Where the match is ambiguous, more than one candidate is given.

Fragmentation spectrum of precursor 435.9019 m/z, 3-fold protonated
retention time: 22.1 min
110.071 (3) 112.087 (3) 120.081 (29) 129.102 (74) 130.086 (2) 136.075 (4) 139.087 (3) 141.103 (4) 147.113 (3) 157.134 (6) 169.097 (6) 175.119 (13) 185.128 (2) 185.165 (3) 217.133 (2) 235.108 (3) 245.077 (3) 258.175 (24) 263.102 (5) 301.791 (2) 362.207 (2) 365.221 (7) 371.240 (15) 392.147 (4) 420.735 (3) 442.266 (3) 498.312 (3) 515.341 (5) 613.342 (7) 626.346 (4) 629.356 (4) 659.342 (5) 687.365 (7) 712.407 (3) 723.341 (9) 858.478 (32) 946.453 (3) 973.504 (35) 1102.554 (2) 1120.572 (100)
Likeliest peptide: GKFDEVDALRR
ID confidence: 0.99
Other candidates: none close
Modifications: none | Chemical formula: C56H92N18O18 | Monoisotopic mass: 1304.6837 Da | Intensity explained: 66% | Backbone bonds with an ion: 6 of 10 | From protein: Pre-rRNA-processing protein TSR2 (SMACR_06330, A0A8S8ZYW5) | Position in protein: 136-146 | Taxon: Sordaria macrospora | Stretches of unproven order: G1-K2, V6-D7, A8-R10
What each peak is:
110.071 (3)(n/a) 112.087 (3)(imm. R-NH3) 120.081 (29)(imm. F) 129.102 (74)(n/a) 130.086 (2)(n/a) 136.075 (4)(n/a) 139.087 (3)(n/a) 141.103 (4)(n/a) 147.113 (3)(n/a) 157.134 (6)(int. AL-CO) 169.097 (6)(b2-NH3) 175.119 (13)(y1) 185.128 (2)(int. AL) 185.165 (3)(n/a) 217.133 (2)(n/a) 235.108 (3)(int. FD-CO) 245.077 (3)(int. DE) 258.175 (24)(y4(2+)) 263.102 (5)(int. FD) 301.791 (2)(n/a) 362.207 (2)(n/a) 365.221 (7)(y6(2+)) 371.240 (15)(n/a) 392.147 (4)(int. FDE) 420.735 (3)(y7-H2O(2+)) 442.266 (3)(n/a) 498.312 (3)(y4-NH3) 515.341 (5)(y4) 613.342 (7)(y5-NH3) 626.346 (4)(n/a) 629.356 (4)(n/a) 659.342 (5)(n/a) 687.365 (7)(n/a) 712.407 (3)(y6-NH3) 723.341 (9)(n/a) 858.478 (32)(y7) 946.453 (3)(n/a) 973.504 (35)(y8) 1102.554 (2)(y9-H2O) 1120.572 (100)(y9)

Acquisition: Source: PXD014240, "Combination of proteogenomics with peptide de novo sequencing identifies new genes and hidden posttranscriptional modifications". The specimen is from Sordaria macrospora. Conditions of this sample: strain: R19027 (wild type); genotype: wild type; genome: PRJNA391581; material: mycelium; time: 7 days; medium: BMM liquid medium; method: trypsin digestion, pH 8. The peptides result from digestion with trypsin.